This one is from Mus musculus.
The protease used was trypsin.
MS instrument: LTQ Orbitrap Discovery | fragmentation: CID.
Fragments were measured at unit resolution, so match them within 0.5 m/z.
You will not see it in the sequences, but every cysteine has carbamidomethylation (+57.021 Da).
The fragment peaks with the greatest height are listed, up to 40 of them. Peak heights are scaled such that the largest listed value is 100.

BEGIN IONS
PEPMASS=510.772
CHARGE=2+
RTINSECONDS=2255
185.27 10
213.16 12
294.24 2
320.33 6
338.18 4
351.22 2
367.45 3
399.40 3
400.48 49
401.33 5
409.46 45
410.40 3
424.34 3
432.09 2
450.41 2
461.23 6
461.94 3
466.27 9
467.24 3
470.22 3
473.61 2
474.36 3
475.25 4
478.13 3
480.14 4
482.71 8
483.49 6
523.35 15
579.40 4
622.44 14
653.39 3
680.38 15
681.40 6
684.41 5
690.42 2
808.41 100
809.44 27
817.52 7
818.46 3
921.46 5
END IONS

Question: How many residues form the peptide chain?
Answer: Length: 10 residues.

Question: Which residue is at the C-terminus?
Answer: K, that is, lysine.

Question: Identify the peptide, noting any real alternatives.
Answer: VLGEVGDGFK (confidence 0.99)

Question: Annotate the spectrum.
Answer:
294.24: y(2)
351.22: y(3)
466.27: y(4)
523.35: y(5)
622.44: y(6)
808.41: y(8)
921.46: y(9)
461.23: y(9)++
213.16: b(2)
399.40: b(4)
185.27: a(2)
467.24: y(4) M+1
809.44: y(8) M+1

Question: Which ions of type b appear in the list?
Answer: b2 and b4.

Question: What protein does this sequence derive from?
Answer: Very long-chain specific acyl-CoA dehydrogenase, mitochondrial (Acadvl, P50544), residues 323 to 332.

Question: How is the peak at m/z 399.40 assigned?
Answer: m/z 399.40 corresponds to b(4), i.e. the first 4 residues (VLGE), charge 1+.